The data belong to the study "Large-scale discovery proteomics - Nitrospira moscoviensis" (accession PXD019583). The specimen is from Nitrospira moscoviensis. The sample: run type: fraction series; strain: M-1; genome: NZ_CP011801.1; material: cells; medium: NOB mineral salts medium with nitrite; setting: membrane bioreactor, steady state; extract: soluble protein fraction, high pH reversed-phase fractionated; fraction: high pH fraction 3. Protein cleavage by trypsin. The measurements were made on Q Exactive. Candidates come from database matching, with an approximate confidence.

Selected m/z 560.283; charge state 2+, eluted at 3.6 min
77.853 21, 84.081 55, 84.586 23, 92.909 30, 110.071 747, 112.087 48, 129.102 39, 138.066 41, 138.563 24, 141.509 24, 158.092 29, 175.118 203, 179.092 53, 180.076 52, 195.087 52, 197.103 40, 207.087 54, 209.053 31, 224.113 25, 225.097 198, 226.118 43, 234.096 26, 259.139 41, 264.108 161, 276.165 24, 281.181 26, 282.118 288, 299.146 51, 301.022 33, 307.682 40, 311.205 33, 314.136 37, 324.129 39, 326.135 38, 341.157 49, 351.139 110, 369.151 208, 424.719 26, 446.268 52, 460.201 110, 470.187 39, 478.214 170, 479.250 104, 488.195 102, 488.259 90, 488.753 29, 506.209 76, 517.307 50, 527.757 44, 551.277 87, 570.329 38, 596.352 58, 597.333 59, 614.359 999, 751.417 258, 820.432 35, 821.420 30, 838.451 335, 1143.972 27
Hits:
  SGHSHPAGLTR, confident
PTMs: none
Formula: C46H74N18O15
Matched intensity: 83%
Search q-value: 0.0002
Species: Nitrospira moscoviensis
Observed mass: 1118.551 Da
Stretches of unproven order: S1-G2, G8-L9
Labelled peaks: 175.118 = y_1+; 276.165 = y_2+; 446.268 = y_4+; 517.307 = y_5+; 614.359 = y_6+; 307.682 = y_6++; 751.417 = y_7+; 838.451 = y_8+; 488.259 = y_9++; 282.118 = b_3+; 369.151 = b_4+; 506.209 = b_5+; 158.092 = y_1-NH3+; 259.139 = y_2-NH3+; 596.352 = y_6-H2O+; 597.333 = y_6-NH3+; 820.432 = y_8-H2O+; 821.420 = y_8-NH3+; 479.250 = y_9-H2O++; 264.108 = b_3-H2O+; 351.139 = b_4-H2O+; 488.195 = b_5-H2O+; 341.157 = a_4+; 478.214 = a_5+; 551.277 = parent-H2O++; 195.087 = int. GH; 197.103 = int. HS-CO; 207.087 = int. HS-H2O; 225.097 = int. HS; 226.118 = int. PAG; 110.071 = imm H; 112.087 = imm R-NH3